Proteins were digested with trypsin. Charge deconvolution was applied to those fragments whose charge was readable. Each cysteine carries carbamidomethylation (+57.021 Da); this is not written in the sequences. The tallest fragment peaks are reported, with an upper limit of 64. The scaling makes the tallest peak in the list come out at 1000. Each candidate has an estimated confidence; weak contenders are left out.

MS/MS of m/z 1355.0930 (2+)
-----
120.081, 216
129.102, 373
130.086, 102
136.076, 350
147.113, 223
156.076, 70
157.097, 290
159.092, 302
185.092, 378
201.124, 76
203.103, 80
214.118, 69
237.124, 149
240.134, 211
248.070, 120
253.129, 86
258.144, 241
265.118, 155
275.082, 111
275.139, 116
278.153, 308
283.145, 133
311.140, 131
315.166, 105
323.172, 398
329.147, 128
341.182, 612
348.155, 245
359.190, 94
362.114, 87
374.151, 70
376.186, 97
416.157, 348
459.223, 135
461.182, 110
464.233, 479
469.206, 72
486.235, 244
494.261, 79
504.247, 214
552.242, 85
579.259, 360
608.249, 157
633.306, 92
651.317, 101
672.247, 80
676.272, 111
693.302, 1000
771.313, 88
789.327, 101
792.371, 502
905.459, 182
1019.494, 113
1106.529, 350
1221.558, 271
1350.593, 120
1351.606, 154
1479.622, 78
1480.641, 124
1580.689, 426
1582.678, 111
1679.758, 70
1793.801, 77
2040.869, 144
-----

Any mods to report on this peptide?
No, none to report.

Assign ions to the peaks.
ion	m/z
y5	693.302
b4-H2O	341.182
y6	792.371
y3	464.233
y13	1580.689
internal-TT-H2O	185.092
a2	129.102
y4	579.259
y9	1106.529
immonium Y	136.076
internal-NDW	416.157
y2	278.153
immonium W	159.092
b2	157.097
y10	1221.558
b3	258.144
y1	147.113
immonium F	120.081
b5-H2O	504.247
b3-H2O	240.134
y7	905.459
internal-TY	265.118
y11+i	1351.606
internal-TY-CO	237.124
y17	2040.869
internal-YF-CO	283.145
internal-YF	311.140
internal-VND	329.147
y11	1350.593
internal-SC	248.070
y8	1019.494
y5-NH3	676.272
internal-CN	275.082
internal-SCNV	461.182
internal-NVT	315.166
y1-NH3	130.086
b6-H2O	651.317
b4	359.190
internal-SCN	362.114
internal-TT	203.103
y15	1793.801
internal-VT	201.124
y14	1679.758
internal-CNV	374.151
internal-NV	214.118

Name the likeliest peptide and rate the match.
GVTTYFSCNVTEEDSNLVNDWMK
Match probability: 0.99

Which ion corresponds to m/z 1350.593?
m/z 1350.593: y11, the last 11 residues (EDSNLVNDWMK), charge 1+.

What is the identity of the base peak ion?
The ion observed at m/z 693.302 is y5. It represents the last 5 residues (NDWMK), charge 1+.

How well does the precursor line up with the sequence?
m/z (calc) = 1355.0940; error = -0.7 ppm.

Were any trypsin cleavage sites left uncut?
There are none.